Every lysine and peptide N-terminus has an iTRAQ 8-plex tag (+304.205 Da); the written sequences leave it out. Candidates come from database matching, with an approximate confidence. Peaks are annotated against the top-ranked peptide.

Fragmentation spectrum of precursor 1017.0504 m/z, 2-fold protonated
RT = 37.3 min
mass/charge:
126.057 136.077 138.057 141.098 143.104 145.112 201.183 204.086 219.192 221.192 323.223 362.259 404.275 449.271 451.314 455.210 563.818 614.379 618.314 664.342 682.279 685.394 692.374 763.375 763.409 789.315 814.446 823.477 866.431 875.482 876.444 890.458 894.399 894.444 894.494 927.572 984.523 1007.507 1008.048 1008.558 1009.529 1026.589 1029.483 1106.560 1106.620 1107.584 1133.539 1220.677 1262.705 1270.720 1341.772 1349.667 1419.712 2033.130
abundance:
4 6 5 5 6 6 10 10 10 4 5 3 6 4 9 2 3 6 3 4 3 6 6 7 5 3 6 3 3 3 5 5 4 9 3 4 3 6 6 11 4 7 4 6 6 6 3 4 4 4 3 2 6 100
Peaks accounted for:
immonium Y 136.08
b2 449.27
y1 451.31
y2 614.38
b5 763.38
y4 814.45
a6 866.43
b6 894.44
b7 1007.51
precursor-H2O^2+ 1008.05
precursor-NH3^2+ 1008.56
y6 1026.59
b8 1106.56
y8 1270.72
y9 1341.77
b11 1419.71
Proposed peptide: GSNEAMLVIEAYK
Confidence: high, 99%
Mods: only the fixed ones; Mass error: -12.9 ppm; Explained intensity: 27%; Measured neutral mass: 2032.086 Da; Order not shown by the fragments: G1-S2, N3-E4, E10-A11

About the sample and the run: Sample origin: Arachis hypogaea. Enzyme: trypsin. Acquisition instrument: TripleTOF 5600.